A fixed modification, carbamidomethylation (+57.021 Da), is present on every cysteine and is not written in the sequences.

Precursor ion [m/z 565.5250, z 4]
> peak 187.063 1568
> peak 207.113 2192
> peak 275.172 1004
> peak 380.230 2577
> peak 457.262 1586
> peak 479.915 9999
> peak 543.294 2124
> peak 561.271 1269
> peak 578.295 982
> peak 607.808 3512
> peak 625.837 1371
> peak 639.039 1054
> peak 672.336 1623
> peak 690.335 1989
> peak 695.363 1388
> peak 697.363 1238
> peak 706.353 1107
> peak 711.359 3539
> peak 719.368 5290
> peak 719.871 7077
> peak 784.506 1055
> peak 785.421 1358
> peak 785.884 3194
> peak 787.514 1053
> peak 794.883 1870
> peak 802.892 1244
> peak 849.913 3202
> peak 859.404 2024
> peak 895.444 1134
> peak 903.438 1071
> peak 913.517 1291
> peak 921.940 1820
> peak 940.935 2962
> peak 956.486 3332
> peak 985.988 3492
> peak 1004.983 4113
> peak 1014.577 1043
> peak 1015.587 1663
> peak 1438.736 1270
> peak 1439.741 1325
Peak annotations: 207.113 (a2), 380.230 (c3), 457.262 (c7 2+), 543.294 (c4), 561.271 (b14 3+), 578.295 (y5), 607.808 (c10 2+), 672.336 (c5), 690.335 (z6), 706.353 (y6), 785.421 (c6), 785.884 (c13 2+), 794.883 (z14 2+), 802.892 (y14 2+), 849.913 (c14 2+), 859.404 (z15 2+), 913.517 (c7), 921.940 (c16 2+), 940.935 (z16 2+), 985.988 (c17 2+), 1004.983 (z17 2+)
Proposed peptide: SFKYEIKEGDCPVQSGKTW
Probability: 99%
Calculated monoisotopic mass: 2258.0678 Da
Share of listed intensity explained: 49%
Bond coverage: 11 of 18
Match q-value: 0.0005
Source protein: Kininogen-1 (KNG1, P01042)
Location: 73-91
Species: Homo sapiens

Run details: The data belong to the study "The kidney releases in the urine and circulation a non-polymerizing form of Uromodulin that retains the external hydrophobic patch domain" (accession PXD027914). Sampled organism(s): Homo sapiens. Recorded for this sample: method: Orbitrap Fusion Lumos, chymotrypsin digest, EThcD. Proteolysis: chymotrypsin. Fragmentation | EThcD.